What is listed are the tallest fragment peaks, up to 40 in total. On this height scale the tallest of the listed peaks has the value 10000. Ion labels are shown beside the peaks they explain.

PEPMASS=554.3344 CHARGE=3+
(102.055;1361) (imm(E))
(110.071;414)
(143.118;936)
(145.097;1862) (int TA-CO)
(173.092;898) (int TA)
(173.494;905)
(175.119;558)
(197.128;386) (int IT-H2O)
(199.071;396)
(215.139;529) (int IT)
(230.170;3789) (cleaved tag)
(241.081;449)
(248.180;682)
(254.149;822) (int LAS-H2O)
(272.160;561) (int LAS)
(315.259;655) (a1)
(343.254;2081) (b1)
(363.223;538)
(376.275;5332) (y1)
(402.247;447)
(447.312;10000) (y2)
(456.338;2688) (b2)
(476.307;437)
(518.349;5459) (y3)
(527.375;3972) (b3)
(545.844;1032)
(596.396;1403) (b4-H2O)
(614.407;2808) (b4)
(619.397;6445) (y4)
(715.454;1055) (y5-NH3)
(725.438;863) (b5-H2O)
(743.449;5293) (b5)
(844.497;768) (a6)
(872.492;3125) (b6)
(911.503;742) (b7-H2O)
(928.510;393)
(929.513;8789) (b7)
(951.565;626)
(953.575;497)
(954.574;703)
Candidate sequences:
1. [TMT6plex]-LLASEEGITAAK[TMT6plex] (99%)
Molecular formula: C68[13C]8H131N15[15N]2O23 | Precursor error: +0.1 ppm | Matched intensity: 89% | Bonds covered: 11 of 11

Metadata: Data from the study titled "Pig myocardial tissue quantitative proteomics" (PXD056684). Derived from Sus scrofa domesticus. Recorded for this sample: strain: Large White; material: myocardial tissue. Proteins were digested with trypsin. Fragment spectra were generated by HCD and measured on Orbitrap Fusion.